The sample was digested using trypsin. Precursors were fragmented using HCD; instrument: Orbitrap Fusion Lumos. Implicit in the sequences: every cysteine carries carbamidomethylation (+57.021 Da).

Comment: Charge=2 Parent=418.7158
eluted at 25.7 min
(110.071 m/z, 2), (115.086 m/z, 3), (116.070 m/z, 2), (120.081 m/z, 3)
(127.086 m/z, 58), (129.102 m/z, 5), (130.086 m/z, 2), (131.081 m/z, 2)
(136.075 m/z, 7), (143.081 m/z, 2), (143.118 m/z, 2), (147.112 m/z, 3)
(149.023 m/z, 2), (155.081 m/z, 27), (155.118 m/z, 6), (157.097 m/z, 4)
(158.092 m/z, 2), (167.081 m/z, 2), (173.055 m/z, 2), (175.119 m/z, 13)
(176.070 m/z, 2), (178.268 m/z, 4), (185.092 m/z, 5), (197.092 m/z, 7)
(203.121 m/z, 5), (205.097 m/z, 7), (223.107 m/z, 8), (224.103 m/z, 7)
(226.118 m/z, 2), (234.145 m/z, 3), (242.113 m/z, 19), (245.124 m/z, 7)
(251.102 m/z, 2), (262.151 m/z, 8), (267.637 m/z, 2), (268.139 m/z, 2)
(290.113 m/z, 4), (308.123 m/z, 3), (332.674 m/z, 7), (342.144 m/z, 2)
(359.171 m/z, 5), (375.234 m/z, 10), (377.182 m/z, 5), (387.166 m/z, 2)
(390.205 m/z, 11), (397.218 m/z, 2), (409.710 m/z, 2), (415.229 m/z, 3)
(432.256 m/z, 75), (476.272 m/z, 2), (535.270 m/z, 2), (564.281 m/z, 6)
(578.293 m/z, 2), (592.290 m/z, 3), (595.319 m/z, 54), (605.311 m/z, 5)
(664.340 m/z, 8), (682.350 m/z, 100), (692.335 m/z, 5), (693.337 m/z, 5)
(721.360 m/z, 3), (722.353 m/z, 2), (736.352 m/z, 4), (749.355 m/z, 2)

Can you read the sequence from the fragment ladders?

The precursor, m/z 418.7158 with charge state 2+, has neutral mass 835.417 Da.

y series read C-terminus first; origin at water plus a proton (19.018):
y1 175.119: +156.101 = R
y2 262.151: +87.032 = S
y3 375.234: +113.083 = L/I
y4 432.256: +57.022 = G
y5 595.319: +163.063 = Y
y6 682.350: +87.031 = S
MH+ - last y ion: 154.07 = a gap, perhaps G + P

Reading from the N-terminal end, the b series starts at a proton (1.007):
b2 155.081: +154.074 = a gap, perhaps G + P
b3 242.113: +87.032 = S

Putting the steps together: [gap 154.074]SYGLSR. This is not a full sequence. I and L are not distinguished.

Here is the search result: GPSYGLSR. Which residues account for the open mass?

Gap 154.074 -> GP (154.074)
The peptide's calculated mass is 835.419 Da.

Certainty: confident
Identified fragments: 175.119: y1; 262.151: y2; 375.234: y3; 432.256: y4; 595.319: y5; 682.350: y6; 390.205: y7 2+; 155.081: b2; 242.113: b3; 158.092: y1-NH3; 245.124: y2-NH3; 415.229: y4-NH3; 578.293: y5-NH3; 664.340: y6-H2O; 332.674: y6-H2O 2+; 224.103: b3-H2O; 387.166: b4-H2O; 127.086: a2; 409.710: prec-H2O 2+; 157.097: internal-PS-CO; 167.081: internal-PS-H2O; 185.092: internal-PS; 223.107: internal-SY-CO; 251.102: internal-SY; 290.113: internal-SYG-H2O; 308.123: internal-SYG; 136.075: imm Y